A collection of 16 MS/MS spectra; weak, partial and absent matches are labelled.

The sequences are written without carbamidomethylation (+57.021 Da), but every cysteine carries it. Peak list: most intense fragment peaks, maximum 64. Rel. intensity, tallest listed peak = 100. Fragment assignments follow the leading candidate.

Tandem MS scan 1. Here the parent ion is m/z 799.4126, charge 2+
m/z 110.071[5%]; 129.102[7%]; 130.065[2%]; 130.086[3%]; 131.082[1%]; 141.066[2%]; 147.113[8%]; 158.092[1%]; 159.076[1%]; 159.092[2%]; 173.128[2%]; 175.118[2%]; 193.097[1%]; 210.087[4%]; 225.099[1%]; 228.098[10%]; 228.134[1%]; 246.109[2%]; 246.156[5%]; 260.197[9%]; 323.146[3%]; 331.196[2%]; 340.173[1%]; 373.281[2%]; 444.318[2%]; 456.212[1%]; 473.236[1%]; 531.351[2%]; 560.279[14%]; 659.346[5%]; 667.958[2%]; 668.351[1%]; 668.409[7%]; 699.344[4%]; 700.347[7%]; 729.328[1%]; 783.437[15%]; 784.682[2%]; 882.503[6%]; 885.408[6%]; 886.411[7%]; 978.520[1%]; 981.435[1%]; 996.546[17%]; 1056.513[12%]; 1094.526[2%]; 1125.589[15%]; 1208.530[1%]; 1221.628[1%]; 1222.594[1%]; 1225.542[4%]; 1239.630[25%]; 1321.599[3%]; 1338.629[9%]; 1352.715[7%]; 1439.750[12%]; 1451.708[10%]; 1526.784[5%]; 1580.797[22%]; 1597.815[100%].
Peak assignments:
y1 +K	147.113
y2 +L	260.197
y3 +L	373.281
y4 +A	444.318
y5 +S	531.351
y6 +H	668.409
y7 +D	783.437
y8 +V	882.503
y9 +N	996.546
y10 +E	1125.589
y11 +N	1239.630
y12 +L	1352.715
y13 +S	1439.750
y14 +S	1526.784
b2 +AS	159.076
b3 +S	246.109
b5 +LN	473.236
b12	1225.542
b13 +L	1338.629
b14 +L	1451.708
y1-H2O	129.102
y1-NH3	130.086
y11-H2O	1221.628
y12-NH3²⁺	668.351
b2-H2O	141.066
b3-H2O	228.098
b5-NH3	456.212
b13-NH3	1321.599
a2	131.082
precursor	1597.815
internal HS	225.099
internal LN	228.134
imm. H	110.071
First choice: ASSLNENVDHSALLK, 99%
PTMs: none
Elemental formula: C67H112N20O25
Precursor mass error: -0.1 ppm
Matched intensity: 73%
Protein: Neurabin-2 (PPP1R9B, Q96SB3)

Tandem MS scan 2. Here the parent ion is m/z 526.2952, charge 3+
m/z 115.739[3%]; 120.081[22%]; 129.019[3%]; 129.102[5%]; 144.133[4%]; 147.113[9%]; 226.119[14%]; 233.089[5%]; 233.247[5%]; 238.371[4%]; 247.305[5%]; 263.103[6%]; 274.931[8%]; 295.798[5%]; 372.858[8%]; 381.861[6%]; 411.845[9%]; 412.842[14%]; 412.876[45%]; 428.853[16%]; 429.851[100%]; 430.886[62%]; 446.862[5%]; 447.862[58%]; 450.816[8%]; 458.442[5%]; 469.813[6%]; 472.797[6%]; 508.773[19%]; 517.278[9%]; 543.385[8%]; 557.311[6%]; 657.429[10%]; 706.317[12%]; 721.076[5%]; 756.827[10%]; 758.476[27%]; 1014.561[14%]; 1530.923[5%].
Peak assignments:
y1 +K	147.113
y5	543.385
y6 +N	657.429
y7 +T	758.476
b2 +FD	263.103
b6	706.317
y1-H2O	129.102
imm. F	120.081
First choice: FDPQFALTNIAVLK, 90%
PTMs: none
Elemental formula: C75H117N17O20
Precursor mass error: -1.5 ppm
Matched intensity: 17%
Protein: HLA class II histocompatibility antigen, DQ alpha 1 chain (HLA-DQA1, P01909)

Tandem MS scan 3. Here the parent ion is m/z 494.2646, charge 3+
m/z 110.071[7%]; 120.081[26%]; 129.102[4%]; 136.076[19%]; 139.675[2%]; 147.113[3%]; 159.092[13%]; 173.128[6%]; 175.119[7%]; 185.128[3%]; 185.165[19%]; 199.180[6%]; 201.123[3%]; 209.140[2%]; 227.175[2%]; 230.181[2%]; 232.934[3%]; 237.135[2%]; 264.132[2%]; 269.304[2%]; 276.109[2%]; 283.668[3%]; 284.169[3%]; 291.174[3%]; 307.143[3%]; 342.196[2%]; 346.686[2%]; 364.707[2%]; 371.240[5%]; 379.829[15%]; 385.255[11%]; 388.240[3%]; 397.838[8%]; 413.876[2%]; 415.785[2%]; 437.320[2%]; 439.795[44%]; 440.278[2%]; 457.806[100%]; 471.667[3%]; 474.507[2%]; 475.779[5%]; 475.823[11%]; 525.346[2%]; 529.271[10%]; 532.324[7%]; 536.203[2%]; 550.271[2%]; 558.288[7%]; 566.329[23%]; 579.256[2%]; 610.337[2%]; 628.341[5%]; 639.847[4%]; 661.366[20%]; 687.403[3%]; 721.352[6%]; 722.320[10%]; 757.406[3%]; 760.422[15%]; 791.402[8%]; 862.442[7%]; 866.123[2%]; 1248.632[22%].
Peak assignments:
y1 +R	175.119
y3 +PL	385.255
y4 +F	532.324
y5 +E	661.366
b5	558.288
b6 +Y	721.352
imm. F	120.081
imm. Y	136.076
First choice: NKVDTYVEFPLR, 99%
PTMs: none
Elemental formula: C68H105N17O20
Precursor mass error: -0.1 ppm
Matched intensity: 20%
Protein: Ubiquitin carboxyl-terminal hydrolase 3 (USP3, Q9Y6I4)

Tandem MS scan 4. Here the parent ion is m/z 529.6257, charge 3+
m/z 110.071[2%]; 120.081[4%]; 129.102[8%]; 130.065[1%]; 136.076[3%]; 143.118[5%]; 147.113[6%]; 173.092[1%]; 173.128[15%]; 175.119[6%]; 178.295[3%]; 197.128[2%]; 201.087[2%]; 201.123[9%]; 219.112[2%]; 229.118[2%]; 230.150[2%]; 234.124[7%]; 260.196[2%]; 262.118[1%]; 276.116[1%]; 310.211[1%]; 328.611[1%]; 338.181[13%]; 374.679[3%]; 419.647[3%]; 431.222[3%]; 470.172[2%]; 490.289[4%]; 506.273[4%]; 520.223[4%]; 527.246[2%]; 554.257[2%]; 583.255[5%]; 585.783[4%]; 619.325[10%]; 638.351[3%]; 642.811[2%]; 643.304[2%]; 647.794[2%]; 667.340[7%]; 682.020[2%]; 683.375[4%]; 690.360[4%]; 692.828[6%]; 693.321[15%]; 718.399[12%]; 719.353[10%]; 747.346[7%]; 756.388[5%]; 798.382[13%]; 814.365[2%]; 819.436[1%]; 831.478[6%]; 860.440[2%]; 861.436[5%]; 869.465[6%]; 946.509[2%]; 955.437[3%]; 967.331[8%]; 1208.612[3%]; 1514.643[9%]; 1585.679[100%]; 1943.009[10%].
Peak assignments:
y1 +K	147.113
y2 +I	260.196
y4 +TE	490.289
y5 +E	619.325
y6 +V	718.399
y7 +L	831.478
y8 +D	946.509
b2 +TK	230.150
b7	756.388
b8 +L	869.465
y1-H2O	129.102
First choice: TKSPNLDLVETEIK, 90%
PTMs: none
Elemental formula: C69H119N17O25
Precursor mass error: -0.6 ppm
Matched intensity: 16%
Protein: Rab3 GTPase-activating protein non-catalytic subunit (RAB3GAP2, Q9H2M9)

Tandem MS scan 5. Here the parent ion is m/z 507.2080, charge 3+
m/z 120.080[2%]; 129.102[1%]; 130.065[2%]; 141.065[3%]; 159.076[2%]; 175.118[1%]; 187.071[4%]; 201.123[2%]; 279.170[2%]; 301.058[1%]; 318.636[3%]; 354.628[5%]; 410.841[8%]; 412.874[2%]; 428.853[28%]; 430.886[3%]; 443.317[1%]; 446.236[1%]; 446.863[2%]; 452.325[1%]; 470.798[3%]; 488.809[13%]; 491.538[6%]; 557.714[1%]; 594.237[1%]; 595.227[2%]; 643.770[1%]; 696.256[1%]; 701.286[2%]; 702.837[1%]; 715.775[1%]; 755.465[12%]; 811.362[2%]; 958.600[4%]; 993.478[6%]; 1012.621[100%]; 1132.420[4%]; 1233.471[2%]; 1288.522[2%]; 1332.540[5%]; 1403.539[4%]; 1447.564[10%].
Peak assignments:
y5	696.256
y1-H2O	129.102
First choice: KHPDVSCDNCCK, 60%

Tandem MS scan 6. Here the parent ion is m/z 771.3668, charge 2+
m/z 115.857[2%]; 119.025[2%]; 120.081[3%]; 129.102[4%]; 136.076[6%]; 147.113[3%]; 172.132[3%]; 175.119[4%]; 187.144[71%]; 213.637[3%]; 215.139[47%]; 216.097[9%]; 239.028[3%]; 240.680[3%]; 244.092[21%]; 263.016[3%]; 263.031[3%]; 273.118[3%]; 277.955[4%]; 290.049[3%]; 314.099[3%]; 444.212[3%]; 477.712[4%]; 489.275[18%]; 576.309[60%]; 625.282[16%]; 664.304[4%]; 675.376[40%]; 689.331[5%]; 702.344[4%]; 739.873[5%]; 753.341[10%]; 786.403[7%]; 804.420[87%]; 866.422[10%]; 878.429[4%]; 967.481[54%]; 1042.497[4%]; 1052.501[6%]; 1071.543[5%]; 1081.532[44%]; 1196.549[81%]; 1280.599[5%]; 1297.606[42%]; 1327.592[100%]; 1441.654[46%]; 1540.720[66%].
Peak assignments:
y1 +R	175.119
y5	489.275
y6 +S	576.309
y7 +V	675.376
y8 +E	804.420
y9 +Y	967.481
y10 +N	1081.532
y11 +D	1196.549
y12 +M	1327.592
y12²⁺	664.304
b2 +TL	215.139
y8-H2O	786.403
a2	187.144
internal GGT	216.097
imm. Y	136.076
First choice: TLMDNYEVSGGTVR, 99%
PTMs: none
Elemental formula: C64H104N18O24S
Precursor mass error: -0.1 ppm
Matched intensity: 68%
Protein: Nuclear factor NF-kappa-B p105 subunit (NFKB1, P19838)

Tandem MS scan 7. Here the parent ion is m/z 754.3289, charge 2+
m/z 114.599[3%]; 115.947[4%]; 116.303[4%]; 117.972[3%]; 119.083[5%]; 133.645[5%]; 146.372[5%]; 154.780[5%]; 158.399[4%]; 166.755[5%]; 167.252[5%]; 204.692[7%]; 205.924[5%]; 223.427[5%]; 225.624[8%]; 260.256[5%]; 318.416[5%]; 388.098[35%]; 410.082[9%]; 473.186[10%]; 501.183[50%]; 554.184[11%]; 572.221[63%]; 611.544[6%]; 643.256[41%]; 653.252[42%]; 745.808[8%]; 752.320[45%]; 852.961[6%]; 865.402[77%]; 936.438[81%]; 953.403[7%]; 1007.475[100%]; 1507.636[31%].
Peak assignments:
y8	936.438
b4	572.221
precursor-NH3²⁺	745.808
First choice: FYM(ox)NSQGHSHQR, 60%

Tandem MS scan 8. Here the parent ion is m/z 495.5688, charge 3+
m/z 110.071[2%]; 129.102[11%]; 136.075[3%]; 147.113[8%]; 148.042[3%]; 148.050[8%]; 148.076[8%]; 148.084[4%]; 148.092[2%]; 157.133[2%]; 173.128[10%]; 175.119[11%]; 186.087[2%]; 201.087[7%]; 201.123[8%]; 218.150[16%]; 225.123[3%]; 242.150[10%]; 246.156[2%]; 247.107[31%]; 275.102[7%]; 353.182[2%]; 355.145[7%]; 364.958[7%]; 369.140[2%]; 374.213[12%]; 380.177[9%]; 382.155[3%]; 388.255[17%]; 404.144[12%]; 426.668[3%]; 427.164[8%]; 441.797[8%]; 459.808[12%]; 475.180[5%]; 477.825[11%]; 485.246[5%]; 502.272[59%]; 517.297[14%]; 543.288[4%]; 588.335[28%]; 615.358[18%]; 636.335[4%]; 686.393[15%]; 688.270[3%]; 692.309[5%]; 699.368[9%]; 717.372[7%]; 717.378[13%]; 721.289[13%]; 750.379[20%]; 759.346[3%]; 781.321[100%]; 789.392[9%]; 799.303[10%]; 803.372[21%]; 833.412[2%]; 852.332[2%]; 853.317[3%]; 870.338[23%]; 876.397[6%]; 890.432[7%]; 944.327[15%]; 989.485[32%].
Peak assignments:
y1 +R	175.119
y2 +A	246.156
y3 +Q	374.213
y4 +Q	502.272
y5 +L	615.358
y6 +A	686.393
b7	799.303
b8 +A	870.338
y4-NH3	485.246
b8-H2O	852.332
b8-NH3	853.317
b8-H2O²⁺	426.668
b8-NH3²⁺	427.164
imm. H	110.071
First choice: ESHEMGQALQQAR, 99%
PTMs: none
Elemental formula: C59H97N21O22S
Precursor mass error: +0.5 ppm
Matched intensity: 24%
Protein: Sperm-associated antigen 5 (SPAG5, Q96R06)

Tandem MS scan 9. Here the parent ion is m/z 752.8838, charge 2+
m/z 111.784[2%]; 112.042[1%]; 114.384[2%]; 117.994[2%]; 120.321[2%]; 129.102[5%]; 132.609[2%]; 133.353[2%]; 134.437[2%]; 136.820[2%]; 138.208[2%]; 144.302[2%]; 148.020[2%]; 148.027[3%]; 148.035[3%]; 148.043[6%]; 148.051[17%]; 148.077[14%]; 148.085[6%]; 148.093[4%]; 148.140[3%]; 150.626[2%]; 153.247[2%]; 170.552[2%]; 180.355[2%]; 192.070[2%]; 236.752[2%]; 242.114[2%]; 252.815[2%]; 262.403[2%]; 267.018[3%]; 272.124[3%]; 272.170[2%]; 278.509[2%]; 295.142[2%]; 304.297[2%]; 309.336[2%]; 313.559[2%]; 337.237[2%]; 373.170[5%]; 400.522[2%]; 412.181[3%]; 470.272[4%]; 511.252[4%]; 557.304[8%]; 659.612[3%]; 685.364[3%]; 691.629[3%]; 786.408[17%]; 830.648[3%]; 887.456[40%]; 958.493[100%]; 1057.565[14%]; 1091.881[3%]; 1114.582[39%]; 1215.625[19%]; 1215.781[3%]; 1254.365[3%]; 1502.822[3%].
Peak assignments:
y2 +PR	272.170
y4 +PT	470.272
y5 +S	557.304
y6 +Q	685.364
y7 +T	786.408
y8 +T	887.456
y9 +A	958.493
y10 +V	1057.565
y11 +G	1114.582
y12 +T	1215.625
b3-H2O	272.124
b4-H2O	373.170
First choice: TSTTGVATTQSPTPR, 99%
PTMs: none
Elemental formula: C61H105N19O25
Precursor mass error: +0.1 ppm
Matched intensity: 64%
Protein: LIM domain only protein 7 (LMO7, Q8WWI1)

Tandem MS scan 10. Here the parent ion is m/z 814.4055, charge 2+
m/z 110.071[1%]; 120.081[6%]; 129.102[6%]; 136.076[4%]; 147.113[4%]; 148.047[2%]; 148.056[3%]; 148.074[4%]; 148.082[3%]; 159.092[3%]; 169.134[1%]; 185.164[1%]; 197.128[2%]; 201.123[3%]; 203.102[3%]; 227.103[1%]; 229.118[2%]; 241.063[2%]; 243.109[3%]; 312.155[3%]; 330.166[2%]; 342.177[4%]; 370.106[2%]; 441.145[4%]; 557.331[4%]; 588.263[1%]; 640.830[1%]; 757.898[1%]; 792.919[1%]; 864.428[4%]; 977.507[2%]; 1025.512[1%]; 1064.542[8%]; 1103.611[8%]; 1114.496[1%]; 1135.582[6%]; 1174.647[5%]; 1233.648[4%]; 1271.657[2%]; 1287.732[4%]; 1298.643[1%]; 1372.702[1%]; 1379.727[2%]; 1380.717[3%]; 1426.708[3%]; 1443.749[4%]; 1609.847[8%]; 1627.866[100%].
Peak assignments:
y1 +K	147.113
y5	557.331
y7 +CF	864.428
y8 +L	977.507
y9 +S	1064.542
y10 +A	1135.582
y11 +Y	1298.643
b2 +DL	229.118
b3 +T	330.166
y1-H2O	129.102
b3-H2O	312.155
a2	201.123
imm. F	120.081
imm. Y	136.076
First choice: DLTYASLCFPEAIK, 99%
PTMs: only the fixed ones
Elemental formula: C74H114N16O23S
Precursor mass error: +0.1 ppm
Matched intensity: 23%
Protein: Polyunsaturated fatty acid 5-lipoxygenase (ALOX5, P09917)

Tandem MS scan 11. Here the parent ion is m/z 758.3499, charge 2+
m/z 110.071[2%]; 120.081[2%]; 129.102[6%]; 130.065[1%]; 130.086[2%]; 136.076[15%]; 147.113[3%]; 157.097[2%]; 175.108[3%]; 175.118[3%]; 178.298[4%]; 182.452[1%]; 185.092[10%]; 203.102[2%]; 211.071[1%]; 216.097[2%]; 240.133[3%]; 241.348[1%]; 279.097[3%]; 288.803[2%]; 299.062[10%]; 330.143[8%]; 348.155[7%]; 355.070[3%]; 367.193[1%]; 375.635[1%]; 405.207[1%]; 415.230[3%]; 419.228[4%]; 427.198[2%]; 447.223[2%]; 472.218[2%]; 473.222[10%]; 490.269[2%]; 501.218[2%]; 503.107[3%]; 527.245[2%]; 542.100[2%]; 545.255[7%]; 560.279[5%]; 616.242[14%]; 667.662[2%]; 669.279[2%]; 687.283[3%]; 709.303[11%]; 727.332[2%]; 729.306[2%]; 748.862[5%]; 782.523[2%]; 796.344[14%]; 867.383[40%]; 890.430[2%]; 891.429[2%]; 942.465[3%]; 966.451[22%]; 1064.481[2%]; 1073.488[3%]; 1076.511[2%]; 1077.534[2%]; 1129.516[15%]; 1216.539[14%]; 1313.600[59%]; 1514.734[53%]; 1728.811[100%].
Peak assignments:
y1 +K	147.113
y10	1313.600
b2 +TT	203.102
b7	796.344
y1-H2O	129.102
y1-NH3	130.086
b2-H2O	185.092
a2	175.108
imm. F	120.081
First choice: TTVFSEMRQECK, 85%
PTMs: only the fixed ones
Elemental formula: C62H102N18O22S2
Precursor mass error: -0.3 ppm
Matched intensity: 19%
Protein: Proto-oncogene Wnt-1 (WNT1, P04628)

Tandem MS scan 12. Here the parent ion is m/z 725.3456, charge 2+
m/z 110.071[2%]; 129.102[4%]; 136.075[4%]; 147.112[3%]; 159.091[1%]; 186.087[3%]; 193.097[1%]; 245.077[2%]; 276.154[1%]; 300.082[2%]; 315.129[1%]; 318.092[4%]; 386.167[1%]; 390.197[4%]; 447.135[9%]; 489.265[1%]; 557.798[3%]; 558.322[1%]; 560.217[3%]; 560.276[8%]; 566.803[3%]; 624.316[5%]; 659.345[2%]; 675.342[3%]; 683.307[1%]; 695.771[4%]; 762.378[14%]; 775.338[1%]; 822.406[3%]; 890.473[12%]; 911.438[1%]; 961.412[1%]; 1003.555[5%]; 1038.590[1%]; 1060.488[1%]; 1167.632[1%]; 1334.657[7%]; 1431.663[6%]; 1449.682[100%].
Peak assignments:
y1 +K	147.112
y2 +E	276.154
y3 +N	390.197
y4 +V	489.265
y5 +W	675.342
y6 +S	762.378
y7 +K	890.473
y8 +L	1003.555
y9²⁺ +E	566.803
y10²⁺ +D	624.316
y11 +S	1334.657
b3 +DSD	318.092
b4 +E	447.135
b5 +L	560.217
b7 +KS	775.338
b8 +W	961.412
b9 +V	1060.488
y1-H2O	129.102
y9-H2O²⁺	557.798
b3-H2O	300.082
precursor	1449.682
imm. W	159.091
First choice: DSDELKSWVNEK, 99%
PTMs: none
Elemental formula: C62H96N16O24
Precursor mass error: -1.2 ppm
Matched intensity: 82%
Protein: Spectrin alpha chain, non-erythrocytic 1 (SPTAN1, Q13813)

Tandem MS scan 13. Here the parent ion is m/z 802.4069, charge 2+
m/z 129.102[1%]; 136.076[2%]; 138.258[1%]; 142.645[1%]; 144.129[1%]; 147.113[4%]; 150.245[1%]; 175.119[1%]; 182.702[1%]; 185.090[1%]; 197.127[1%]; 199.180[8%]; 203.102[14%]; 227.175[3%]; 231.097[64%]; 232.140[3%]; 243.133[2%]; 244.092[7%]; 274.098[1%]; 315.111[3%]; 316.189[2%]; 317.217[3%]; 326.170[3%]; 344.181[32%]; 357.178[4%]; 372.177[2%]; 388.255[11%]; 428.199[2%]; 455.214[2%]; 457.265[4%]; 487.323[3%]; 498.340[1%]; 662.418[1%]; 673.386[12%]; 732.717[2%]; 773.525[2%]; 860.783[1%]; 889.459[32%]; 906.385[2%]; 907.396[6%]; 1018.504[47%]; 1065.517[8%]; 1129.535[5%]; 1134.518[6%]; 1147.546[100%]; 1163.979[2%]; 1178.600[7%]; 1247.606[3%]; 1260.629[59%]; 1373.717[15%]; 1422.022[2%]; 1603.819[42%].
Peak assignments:
y1 +K	147.113
y10	1147.546
y11 +I	1260.629
y12 +I	1373.717
b2 +TE	231.097
b3 +I	344.181
b4 +I	457.265
y1-H2O	129.102
y10-H2O	1129.535
b3-H2O	326.170
a2	203.102
a3	316.189
internal II-CO	199.180
internal II	227.175
internal EI	243.133
First choice: TEIITFTAM(ox)M(ox)KSAK, 90%
PTMs: oxidation on M9 and oxidation on M10
Elemental formula: C69H118N16O23S2
Precursor mass error: -0.3 ppm
Matched intensity: 58%
Protein: E3 ubiquitin-protein ligase UBR4 (UBR4, Q5T4S7)

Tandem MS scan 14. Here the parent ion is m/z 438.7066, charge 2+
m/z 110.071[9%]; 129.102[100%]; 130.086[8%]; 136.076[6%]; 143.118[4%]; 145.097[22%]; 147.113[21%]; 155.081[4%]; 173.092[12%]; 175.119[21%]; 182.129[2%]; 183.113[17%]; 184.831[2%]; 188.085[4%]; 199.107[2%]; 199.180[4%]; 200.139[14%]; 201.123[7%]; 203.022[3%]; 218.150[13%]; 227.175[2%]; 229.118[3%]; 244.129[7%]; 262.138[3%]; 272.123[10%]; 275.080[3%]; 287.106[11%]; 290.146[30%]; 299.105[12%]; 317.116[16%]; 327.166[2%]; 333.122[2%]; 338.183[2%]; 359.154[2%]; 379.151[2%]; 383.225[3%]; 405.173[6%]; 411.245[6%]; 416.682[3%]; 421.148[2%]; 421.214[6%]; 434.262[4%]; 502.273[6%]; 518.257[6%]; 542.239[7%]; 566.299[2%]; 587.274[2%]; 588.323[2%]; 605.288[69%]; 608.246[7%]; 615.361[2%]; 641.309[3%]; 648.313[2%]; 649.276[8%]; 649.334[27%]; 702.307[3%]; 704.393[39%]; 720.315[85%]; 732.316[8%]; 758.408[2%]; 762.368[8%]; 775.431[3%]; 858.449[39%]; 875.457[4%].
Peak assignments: no assignments
First choice: unidentified

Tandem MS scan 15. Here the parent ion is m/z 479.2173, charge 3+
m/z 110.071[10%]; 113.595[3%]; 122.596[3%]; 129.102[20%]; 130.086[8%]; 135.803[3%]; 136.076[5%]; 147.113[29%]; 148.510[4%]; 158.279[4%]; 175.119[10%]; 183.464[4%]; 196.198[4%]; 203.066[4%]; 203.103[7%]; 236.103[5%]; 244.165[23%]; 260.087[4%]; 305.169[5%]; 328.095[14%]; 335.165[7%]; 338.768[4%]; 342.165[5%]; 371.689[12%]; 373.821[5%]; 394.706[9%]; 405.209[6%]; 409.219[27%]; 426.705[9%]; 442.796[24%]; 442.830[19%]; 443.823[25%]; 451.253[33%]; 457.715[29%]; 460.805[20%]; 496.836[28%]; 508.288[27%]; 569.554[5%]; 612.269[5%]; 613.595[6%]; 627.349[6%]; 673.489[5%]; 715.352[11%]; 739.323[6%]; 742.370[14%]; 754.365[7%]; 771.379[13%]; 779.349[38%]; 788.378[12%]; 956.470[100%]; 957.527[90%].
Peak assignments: no assignments
First choice: unknown

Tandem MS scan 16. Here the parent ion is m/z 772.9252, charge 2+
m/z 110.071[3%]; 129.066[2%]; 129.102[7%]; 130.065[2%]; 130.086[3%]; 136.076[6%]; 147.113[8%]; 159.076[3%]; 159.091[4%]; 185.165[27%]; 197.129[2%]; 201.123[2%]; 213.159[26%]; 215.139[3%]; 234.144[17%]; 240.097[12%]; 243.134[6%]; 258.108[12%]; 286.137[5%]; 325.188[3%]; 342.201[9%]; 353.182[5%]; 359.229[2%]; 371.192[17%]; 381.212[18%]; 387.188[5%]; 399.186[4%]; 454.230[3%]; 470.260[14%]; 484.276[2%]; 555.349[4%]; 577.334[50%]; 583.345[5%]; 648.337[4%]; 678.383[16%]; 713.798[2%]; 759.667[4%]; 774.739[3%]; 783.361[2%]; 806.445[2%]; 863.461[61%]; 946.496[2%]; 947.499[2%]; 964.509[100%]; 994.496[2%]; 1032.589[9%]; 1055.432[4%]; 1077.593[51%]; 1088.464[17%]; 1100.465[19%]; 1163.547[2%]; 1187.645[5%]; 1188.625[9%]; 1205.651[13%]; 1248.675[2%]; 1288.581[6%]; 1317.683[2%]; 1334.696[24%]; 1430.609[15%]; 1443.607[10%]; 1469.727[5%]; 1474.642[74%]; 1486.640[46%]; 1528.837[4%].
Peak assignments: no assignments
First choice: no peptide assigned

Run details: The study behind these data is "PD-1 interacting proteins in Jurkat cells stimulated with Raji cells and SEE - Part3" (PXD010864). Sample origin: Homo sapiens. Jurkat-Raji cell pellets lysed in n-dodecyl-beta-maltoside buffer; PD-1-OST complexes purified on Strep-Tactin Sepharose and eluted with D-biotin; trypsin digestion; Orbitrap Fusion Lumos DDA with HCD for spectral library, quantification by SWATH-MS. Enzymatic digestion was performed using trypsin. The experiment used Orbitrap Fusion Lumos as its mass spectrometer. Peaks come from MaxQuant's processed lists, in which most multiply charged fragments are given as 1+.